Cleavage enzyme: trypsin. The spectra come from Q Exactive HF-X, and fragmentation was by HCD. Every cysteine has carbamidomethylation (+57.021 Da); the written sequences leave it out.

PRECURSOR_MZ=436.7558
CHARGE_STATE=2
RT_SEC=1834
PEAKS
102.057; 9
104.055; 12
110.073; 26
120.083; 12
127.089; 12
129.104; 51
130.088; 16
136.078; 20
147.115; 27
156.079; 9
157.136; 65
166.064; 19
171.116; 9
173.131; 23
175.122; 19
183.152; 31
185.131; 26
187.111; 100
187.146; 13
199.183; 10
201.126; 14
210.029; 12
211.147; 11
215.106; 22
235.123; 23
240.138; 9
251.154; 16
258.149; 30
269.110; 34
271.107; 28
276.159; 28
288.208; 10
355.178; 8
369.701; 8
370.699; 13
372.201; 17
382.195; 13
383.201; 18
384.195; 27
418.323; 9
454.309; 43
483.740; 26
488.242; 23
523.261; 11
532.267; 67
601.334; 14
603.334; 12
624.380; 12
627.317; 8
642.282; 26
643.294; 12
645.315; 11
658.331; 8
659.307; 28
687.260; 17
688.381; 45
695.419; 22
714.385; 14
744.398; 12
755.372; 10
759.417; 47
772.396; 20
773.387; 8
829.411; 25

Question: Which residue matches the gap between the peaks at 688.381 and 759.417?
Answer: Taking the difference yields 71.036, in agreement with alanine (A), residue mass 71.037.

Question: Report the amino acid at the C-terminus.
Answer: Lysine, i.e. K.

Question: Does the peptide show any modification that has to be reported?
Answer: Yes, oxidation on M4.

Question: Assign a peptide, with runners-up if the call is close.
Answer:
1. IASM(ox)PPLK, confident

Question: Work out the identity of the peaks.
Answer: 157.136 a2; 129.104 y1-H2O; 759.417 y7; 688.381 y6; 454.309 y4; 147.115 y1; 185.131 b2; 695.419 y7-CH4SO; 130.088 y1-NH3; 624.380 y6-CH4SO; 104.055 immonium M